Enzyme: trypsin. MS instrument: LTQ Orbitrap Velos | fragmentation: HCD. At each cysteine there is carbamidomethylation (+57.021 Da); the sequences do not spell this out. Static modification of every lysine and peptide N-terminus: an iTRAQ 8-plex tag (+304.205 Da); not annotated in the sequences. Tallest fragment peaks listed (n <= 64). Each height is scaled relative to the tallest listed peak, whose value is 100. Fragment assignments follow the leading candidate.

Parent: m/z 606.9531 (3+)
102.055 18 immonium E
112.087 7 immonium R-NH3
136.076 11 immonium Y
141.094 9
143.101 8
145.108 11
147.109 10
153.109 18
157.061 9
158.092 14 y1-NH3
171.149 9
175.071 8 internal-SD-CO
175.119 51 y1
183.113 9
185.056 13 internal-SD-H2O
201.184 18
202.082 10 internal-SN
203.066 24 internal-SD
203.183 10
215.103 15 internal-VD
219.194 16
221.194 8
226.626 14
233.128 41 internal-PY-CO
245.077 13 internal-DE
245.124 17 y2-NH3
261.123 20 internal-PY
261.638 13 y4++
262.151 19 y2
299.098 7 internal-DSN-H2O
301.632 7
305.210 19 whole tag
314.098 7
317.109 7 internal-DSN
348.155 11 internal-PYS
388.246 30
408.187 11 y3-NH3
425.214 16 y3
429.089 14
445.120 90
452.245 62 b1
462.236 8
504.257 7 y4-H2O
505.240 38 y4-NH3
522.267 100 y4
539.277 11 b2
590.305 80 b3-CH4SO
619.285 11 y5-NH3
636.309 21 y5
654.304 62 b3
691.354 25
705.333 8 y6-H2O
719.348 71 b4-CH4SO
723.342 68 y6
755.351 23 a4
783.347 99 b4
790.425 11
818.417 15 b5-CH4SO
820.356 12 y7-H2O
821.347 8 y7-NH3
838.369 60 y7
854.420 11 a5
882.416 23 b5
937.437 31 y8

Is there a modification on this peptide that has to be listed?
Yes. Modification list: oxidation on M1.

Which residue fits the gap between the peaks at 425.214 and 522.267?
It works out to 97.053, which fits proline (P) (residue mass 97.053).

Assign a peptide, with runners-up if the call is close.
M(ox)SDEVVDSNPYSR
Probability: 99%
Next best: none in contention